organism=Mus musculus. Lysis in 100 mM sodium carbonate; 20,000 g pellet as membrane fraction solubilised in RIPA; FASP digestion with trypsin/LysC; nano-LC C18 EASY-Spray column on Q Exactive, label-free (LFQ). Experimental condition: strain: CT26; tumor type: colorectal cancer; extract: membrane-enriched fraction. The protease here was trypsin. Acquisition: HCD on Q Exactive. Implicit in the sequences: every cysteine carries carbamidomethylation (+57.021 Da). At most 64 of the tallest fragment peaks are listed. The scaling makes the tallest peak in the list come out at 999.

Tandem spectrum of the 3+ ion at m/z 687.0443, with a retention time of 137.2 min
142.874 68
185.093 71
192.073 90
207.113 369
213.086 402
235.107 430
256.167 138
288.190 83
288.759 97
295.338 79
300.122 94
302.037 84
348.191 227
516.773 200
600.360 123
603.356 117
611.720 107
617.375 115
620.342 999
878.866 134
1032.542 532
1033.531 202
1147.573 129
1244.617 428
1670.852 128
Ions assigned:
620.342: y6
1032.542: y10
516.773: y10(2+)
1147.573: y11
1244.617: y12
235.107: b2
348.191: b3
617.375: b6
207.113: a2
185.093: int(PS)
213.086: int(PD)
256.167: int(GVV)
300.122: int(PDS)
Matches: {"SFLIGVVVPDPDSLPSFAAK": "90%"}
PTMs: none | Elemental formula: C97H151N21O28 | Error: +3.6 ppm | Intensity explained: 76% | Cleavages seen: 7 of 19 | From protein: Long-chain-fatty-acid--CoA ligase 5 (Acsl5, Q8JZR0) | Protein's organism: Mus musculus | Order taken from the database: S1-F2, I4-V6, P11-L14, P15-K20